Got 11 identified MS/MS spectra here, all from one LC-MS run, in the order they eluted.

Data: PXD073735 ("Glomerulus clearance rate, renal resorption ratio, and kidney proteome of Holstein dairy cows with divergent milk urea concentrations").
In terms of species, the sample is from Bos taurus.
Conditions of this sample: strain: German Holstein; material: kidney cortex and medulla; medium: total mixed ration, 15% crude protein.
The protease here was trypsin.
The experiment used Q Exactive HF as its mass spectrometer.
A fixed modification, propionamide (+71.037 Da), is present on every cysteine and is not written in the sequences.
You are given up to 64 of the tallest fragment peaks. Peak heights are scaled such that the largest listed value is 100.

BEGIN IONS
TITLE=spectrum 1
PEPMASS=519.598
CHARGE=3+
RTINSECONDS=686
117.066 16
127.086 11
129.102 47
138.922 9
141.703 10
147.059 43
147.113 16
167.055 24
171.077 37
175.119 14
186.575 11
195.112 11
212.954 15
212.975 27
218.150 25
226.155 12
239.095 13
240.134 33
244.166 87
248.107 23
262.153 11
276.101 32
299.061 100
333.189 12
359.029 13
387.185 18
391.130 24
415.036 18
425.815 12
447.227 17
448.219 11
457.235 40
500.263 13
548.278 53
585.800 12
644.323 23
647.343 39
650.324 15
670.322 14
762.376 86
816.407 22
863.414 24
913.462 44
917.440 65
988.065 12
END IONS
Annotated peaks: y1 +K (147.11), y2 +A (218.15), y7 (816.41), y8 +P (913.46), y8++ (457.24), y10++ +KE (585.80), y11++ +E (650.32), b4 (387.19), b6 +KE (644.32), b12++ (670.32), y1-H2O (129.10), b3-H2O (240.13), a2 (117.07)
Suggested sequence: GSLEKEPPEDKEAK, 90%
Protein: Cystathionine beta-synthase (CBS, A0A3Q1LSY7); Observed mass: 1555.772 Da

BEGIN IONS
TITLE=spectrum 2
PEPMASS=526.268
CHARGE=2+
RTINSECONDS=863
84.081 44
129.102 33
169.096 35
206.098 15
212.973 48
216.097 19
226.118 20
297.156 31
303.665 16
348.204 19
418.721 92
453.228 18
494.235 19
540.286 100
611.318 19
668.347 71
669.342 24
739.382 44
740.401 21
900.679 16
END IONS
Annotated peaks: y5 (540.29), y6 +A (611.32), y7 +G (668.35), y8 +A (739.38), y9++ +P (418.72), b3 +GAS (216.10), y10-H2O++ (453.23), b7-H2O (494.24), int. PA (169.10), int. PAG (226.12), int. PAGA (297.16)
Suggested sequence: GASPAGAPNPGR, 90%
Protein: Tetratricopeptide repeat protein 9A (TTC9, G3MZ59); Observed mass: 1050.521 Da

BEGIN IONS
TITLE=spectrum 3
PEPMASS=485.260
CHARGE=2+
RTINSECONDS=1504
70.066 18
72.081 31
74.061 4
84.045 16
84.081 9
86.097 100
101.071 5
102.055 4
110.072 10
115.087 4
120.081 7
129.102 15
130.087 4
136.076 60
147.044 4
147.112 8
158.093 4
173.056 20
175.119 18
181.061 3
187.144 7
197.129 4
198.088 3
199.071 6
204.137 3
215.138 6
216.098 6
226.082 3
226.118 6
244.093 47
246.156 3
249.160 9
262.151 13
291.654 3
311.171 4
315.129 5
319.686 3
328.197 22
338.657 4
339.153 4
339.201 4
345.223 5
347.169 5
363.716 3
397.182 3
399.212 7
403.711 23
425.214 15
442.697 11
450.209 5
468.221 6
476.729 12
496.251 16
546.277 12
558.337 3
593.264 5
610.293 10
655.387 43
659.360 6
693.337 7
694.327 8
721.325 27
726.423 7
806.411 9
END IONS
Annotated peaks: y1 +R (175.12), y2 +A (246.16), y3 +V (345.22), y5 +NV (558.34), y6 +P (655.39), y6++ (328.20), y7 +A (726.42), y7++ (363.72), b2 +DG (173.06), b3 +A (244.09), b4 +A (315.13), y1-NH3 (158.09), y6-NH3++ (319.69), b3-H2O (226.08), a3 (216.10), int. PNV (311.17), immonium P (70.07), immonium V (72.08)
Suggested sequence: DGAAPNVVAR, 99%
Protein: Chromosome 1 C3orf33 homolog (C1H3orf33, E1B722); Observed mass: 968.505 Da
Apparently also in the isolation window: ASHTAPQVLFSHR [z=3] - b4 (397.18), y3 (399.21), b5 (468.22), y4 (546.28), y5 (659.36)

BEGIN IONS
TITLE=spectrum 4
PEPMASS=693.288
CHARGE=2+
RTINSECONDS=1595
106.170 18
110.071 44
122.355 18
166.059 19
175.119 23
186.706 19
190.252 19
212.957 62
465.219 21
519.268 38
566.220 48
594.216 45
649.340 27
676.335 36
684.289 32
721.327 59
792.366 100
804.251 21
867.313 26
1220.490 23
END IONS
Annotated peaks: y1 +R (175.12), y4 +MVN (519.27), y6 +SD (721.33), y7 +A (792.37), y8++ +H (465.22), b5 (594.22), b8 +ASD (867.31), a5 (566.22), precursor-H2O++ (684.29), immonium H (110.07)
Suggested sequence: (-17.03)-QETDHASDMVNR, 90%
Protein: IQ motif containing GTPase activating protein 2 (IQGAP2, A0AAA9TLU6); Observed mass: 1384.561 Da

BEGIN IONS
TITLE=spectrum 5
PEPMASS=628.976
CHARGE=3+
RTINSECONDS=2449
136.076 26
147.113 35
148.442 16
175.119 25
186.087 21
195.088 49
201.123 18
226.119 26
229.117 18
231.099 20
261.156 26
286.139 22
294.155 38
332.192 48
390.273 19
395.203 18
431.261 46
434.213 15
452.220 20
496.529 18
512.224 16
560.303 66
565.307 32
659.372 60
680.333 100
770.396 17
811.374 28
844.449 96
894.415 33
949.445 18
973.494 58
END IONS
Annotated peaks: y1 +K (147.11), y2 +N (261.16), y3 +A (332.19), y4 +V (431.26), y5 +E (560.30), y6 +V (659.37), y8 +GQ (844.45), y9 +E (973.49), b2 +GH (195.09), b3 +V (294.16), b4 +T (395.20), b5 +G (452.22), b6 +I (565.31), b7 +D (680.33), b8 +M (811.37), y7-NH3 (770.40), b5-H2O (434.21), b9-H2O (894.42), b10-H2O++ (512.22), int. GQ (186.09), int. VT (201.12), int. ID (229.12), int. TE (231.10), int. GID (286.14)
Suggested sequence: GHVTGIDMTEGQVEVANK, 99%
Protein: Arsenite methyltransferase (AS3MT, A0A3Q1N140); Observed mass: 1883.906 Da

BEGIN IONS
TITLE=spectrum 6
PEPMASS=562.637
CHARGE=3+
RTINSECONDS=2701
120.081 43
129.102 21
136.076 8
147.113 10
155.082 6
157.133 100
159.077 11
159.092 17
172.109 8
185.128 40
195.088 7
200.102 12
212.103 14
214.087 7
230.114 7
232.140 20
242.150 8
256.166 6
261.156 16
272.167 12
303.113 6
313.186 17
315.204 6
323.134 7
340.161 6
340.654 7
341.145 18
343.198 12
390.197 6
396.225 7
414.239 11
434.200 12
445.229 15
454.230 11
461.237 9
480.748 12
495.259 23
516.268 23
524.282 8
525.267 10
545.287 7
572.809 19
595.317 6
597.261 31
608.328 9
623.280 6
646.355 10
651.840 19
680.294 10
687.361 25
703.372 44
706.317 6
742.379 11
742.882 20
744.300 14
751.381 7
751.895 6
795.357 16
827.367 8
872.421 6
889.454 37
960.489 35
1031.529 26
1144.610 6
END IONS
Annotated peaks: y1 +K (147.11), y2 +N (261.16), y3 +E (390.20), y4 +A (461.24), y6 +GK (646.36), y7 +G (703.37), y8 +W (889.45), y8++ (445.23), y9 +A (960.49), y9++ (480.75), y10 +A (1031.53), y10++ (516.27), y11 +L (1144.61), y11++ (572.81), y12++ +A (608.33), y13++ +S (651.84), y14++ +A (687.36), y15++ +Q (751.38), b2 +AL (185.13), b3 +Q (313.19), y1-H2O (129.10), y8-NH3 (872.42), y15-H2O++ (742.38), y15-NH3++ (742.88), b5-NH3 (454.23), b6-H2O (524.28), b6-NH3 (525.27), a2 (157.13), int. AS (159.08), int. QA-CO (172.11), int. QA (200.10), int. ASA-H2O (212.10), int. ASA (230.11), int. LQ (242.15), int. ALA (256.17), int. ASAL (343.20), immonium W (159.09)
Suggested sequence: ALQASALAAWGGKAENK, 99%
Protein: Fructose-bisphosphate aldolase B (ALDOB, Q3T0S5); Observed mass: 1684.889 Da
Apparently also in the isolation window: GHAELDTAFM(+15.99)YSDGR [z=3] - b2 (195.09), y2 (232.14), y4 (434.20), y5 (597.26), b6 (623.28), y6 (744.30), b8 (795.36)

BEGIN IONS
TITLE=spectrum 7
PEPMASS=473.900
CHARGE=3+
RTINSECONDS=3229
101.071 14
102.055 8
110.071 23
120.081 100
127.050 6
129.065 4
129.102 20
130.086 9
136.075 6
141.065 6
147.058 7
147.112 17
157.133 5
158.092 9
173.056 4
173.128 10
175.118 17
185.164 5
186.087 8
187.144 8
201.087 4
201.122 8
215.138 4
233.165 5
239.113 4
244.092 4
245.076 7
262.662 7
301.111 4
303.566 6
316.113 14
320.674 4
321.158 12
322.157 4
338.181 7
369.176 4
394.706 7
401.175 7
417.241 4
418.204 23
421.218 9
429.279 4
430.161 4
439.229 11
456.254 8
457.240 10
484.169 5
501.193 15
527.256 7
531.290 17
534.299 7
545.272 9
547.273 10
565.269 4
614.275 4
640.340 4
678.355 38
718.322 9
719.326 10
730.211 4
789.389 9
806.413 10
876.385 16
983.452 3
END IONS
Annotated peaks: y1 +R (175.12), y3 +NE (418.20), y4 +I (531.29), y5 +F (678.36), y6 +Q (806.41), b2 +NA (186.09), b3 +D (301.11), b4 +E (430.16), b5 +A (501.19), b6 +I (614.28), y3-NH3 (401.18), y6-NH3 (789.39), y6-H2O++ (394.71), b5-NH3 (484.17), a2 (158.09), int. EA (201.09), int. NE (244.09), int. DE (245.08), int. ADE (316.11), immonium Q (101.07), immonium E (102.06), immonium F (120.08)
Suggested sequence: NADEAIQFINER, 99%
Protein: Aldehyde dehydrogenase family 3 member A2 (ALDH3A2, A0A3Q1LJ52); Observed mass: 1418.678 Da

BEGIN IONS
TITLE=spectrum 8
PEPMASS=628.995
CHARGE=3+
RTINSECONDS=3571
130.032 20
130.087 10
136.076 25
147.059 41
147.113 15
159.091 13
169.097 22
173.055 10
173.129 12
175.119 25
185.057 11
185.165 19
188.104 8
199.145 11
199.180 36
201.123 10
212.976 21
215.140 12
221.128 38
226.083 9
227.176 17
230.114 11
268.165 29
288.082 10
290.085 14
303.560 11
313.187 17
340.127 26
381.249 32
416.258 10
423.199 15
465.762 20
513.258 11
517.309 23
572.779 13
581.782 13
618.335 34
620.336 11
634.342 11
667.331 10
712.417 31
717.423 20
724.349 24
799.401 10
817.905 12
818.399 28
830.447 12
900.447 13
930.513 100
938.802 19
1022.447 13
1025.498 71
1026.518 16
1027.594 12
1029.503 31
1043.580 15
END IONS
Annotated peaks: y1 +R (175.12), y5 (618.34), y8 +PSK (930.51), y8++ (465.76), y9 +I (1043.58), y13++ (712.42), b2 +DG (173.06), b3 +D (288.08), int. PAV (268.17), int. PSK (313.19), int. PAVL (381.25)
Suggested sequence: DGDCPAVLIPSKPFAQR, 90%
Protein: Choline transporter-like protein 2 (SLC44A2, A5D7H3); Observed mass: 1883.963 Da

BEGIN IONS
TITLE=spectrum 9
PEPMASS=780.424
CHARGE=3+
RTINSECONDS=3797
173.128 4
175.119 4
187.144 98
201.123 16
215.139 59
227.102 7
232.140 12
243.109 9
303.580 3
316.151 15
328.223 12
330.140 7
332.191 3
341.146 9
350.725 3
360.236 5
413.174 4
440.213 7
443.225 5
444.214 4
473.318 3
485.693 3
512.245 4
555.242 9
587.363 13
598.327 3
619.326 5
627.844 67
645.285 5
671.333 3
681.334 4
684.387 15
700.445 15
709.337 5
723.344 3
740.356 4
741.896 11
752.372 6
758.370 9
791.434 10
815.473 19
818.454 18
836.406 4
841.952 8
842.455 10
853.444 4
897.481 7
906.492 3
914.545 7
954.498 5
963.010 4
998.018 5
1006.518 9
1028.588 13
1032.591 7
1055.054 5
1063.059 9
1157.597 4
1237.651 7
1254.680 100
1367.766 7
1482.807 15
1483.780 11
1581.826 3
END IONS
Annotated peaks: y1 +R (175.12), y2 +G (232.14), y3 +K (360.24), y4 +L (473.32), y5 +N (587.36), y6 +I (700.45), y6++ (350.73), y7 +D (815.47), y8 +V (914.55), y9 +N (1028.59), y11 +PE (1254.68), y11++ (627.84), y12 +I (1367.77), y12++ (684.39), y13 +D (1482.81), y13++ (741.90), y14++ +V (791.43), y15++ +T (841.95), y17++ +NQ (963.01), y18++ +S (1006.52), y19++ +L (1063.06), b2 +TI (215.14), b3 +L (328.22), y11-NH3 (1237.65), y11-NH3++ (619.33), y16-NH3++ (897.48), y18-NH3++ (998.02), b9-H2O (954.50), a2 (187.14), int. LS-CO (173.13), int. LS (201.12), int. PE (227.10), int. NQ (243.11), int. TVD (316.15), int. SNQ (330.14), int. PEN (341.15), int. PENV (440.21), int. LSNQ (443.23), int. PENVD (555.24), y15++ isotope (842.46)
Suggested sequence: TILSNQTVDIPENVDINLKGR, 99%
Observed mass: 2338.250 Da

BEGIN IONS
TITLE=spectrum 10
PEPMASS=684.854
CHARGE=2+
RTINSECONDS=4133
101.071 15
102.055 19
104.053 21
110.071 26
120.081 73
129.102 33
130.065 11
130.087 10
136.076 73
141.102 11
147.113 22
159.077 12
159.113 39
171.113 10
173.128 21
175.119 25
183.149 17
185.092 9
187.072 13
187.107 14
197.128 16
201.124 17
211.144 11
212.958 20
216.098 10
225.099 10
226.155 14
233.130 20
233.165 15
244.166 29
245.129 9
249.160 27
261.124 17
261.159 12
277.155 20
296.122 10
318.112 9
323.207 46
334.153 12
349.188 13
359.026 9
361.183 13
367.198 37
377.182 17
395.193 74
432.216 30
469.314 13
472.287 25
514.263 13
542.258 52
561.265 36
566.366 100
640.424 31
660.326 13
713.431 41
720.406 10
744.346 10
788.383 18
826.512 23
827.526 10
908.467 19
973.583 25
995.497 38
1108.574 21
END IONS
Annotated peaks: y1 +R (175.12), y6 (720.41), y8 +GM (908.47), y9 +S (995.50), y10 +L (1108.57), b2 +YP (261.12), a2 (233.13), immonium M (104.05), immonium F (120.08), immonium Y (136.08)
Suggested sequence: YPLSGMSLPTFR, 90%
Protein: Alkylglycerone-phosphate synthase (AGPS, A0A3Q1NBU3); Observed mass: 1367.693 Da

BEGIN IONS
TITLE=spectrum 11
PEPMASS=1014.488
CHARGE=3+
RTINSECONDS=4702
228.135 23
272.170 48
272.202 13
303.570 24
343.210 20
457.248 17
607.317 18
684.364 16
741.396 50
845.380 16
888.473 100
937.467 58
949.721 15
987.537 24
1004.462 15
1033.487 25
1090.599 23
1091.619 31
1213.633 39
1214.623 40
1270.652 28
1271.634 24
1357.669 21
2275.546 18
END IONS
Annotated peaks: y2 +PR (272.17), y3 +A (343.21), y4 +N (457.25), y7 +GNL (741.40), y8 +F (888.47), y9 +V (987.54), y11 +PE (1213.63), y11++ (607.32), y12 +G (1270.65), y13 +S (1357.67), b2 +VQ (228.14), b12-CH4SO (1214.62)
Suggested sequence: VQINM(+15.99)SQGSAVFDFSGSGPEVFGNLNAPR, 90%
Protein: 5-oxoprolinase (OPLAH, Q75WB5); Observed mass: 3040.442 Da